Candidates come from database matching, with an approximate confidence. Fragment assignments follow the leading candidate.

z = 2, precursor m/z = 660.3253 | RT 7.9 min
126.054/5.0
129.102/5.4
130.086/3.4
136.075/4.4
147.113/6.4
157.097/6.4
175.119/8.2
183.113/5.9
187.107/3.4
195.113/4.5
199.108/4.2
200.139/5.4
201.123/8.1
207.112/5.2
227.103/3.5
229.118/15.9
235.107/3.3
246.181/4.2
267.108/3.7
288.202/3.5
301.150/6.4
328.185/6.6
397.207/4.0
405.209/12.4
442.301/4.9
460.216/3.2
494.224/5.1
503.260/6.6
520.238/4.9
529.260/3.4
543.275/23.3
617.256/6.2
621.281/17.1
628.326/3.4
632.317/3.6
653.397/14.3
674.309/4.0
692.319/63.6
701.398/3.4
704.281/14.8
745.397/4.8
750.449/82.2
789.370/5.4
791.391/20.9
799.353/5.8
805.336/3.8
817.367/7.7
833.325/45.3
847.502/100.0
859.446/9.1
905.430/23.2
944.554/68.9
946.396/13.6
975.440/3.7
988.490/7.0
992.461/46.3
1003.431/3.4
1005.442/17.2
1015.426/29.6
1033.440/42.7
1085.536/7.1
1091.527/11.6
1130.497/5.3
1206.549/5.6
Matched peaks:
y6: 692.319
y9: 992.461
y8: 905.430
y7: 791.391
y5: 621.281
b2: 229.118
y3: 405.209
y10: 1091.527
y1: 175.119
a2: 201.123
b3: 328.185
internal VSN: 301.150
y11: 1206.549
y4: 520.238
y6-H2O: 674.309
b4-H2O: 397.207
y9-NH3: 975.440
b5: 529.260
b6: 628.326
Match: LDVSNVATDTER 0.99
Molecular formula: C53H90N16O23
Calculated monoisotopic mass: 1318.6365 Da
Precursor mass error: -0.3 ppm
Matched intensity: 30%
Backbone bonds with an ion: 10 of 11
Neutral mass: 1318.636 Da
Order taken from the database: T10-E11

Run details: The digesting enzyme was trypsin. MS instrument: Orbitrap Fusion Lumos.